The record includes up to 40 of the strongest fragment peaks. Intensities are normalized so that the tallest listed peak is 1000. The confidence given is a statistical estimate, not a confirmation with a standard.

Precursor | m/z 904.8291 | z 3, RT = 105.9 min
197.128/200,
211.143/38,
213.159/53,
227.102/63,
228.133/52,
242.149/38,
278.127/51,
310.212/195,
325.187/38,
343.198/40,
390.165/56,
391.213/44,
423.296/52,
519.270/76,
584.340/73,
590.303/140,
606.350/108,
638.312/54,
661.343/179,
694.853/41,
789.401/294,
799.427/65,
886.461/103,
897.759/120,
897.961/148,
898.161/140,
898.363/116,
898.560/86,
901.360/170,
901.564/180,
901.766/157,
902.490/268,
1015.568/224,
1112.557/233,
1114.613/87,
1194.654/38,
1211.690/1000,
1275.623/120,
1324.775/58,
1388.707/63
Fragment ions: {"278.127": "y2 +CR", "391.213": "y3 +L", "519.270": "y4 +Q", "590.303": "y5 +A", "661.343": "y6 +A", "789.401": "y7 +Q", "902.490": "y8 +I", "1015.568": "y9 +L", "1211.690": "y11 +PV", "606.350": "y11(2+)", "1324.775": "y12 +L", "343.198": "b4", "584.340": "b6 +LQ", "799.427": "b8 +SQ", "886.461": "b9 +S", "1112.557": "b11 +PE", "1275.623": "b12 +Y", "1388.707": "b13 +L", "1194.654": "y11-NH3", "325.187": "b4-H2O", "197.128": "int(PV)", "211.143": "int(LP)", "213.159": "int(VL)", "227.102": "int(PE)", "242.149": "int(LQ)", "310.212": "int(LPV)", "390.165": "int(PEY)", "423.296": "int(LLPV)"}
Likeliest peptide: IAASLQSQSPEYLLPVLIQAAQLCR
Assignment confidence: confident
Molecular formula: C121H202N32O36S
Precursor mass error: -0.9 ppm
Bonds covered: 16 of 24
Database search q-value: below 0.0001
Protein: Signal recognition particle subunit SRP72 (Srp72, F8VQC1)
Taxon: Mus musculus

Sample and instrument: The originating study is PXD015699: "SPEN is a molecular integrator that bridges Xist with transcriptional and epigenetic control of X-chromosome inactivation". Sample source (organism): Mus musculus. Sample details: material: nuclear extract; extract: GFP-trap immunoprecipitate. The digest was prepared with trypsin. Data were collected with HCD fragmentation on Q Exactive HF-X.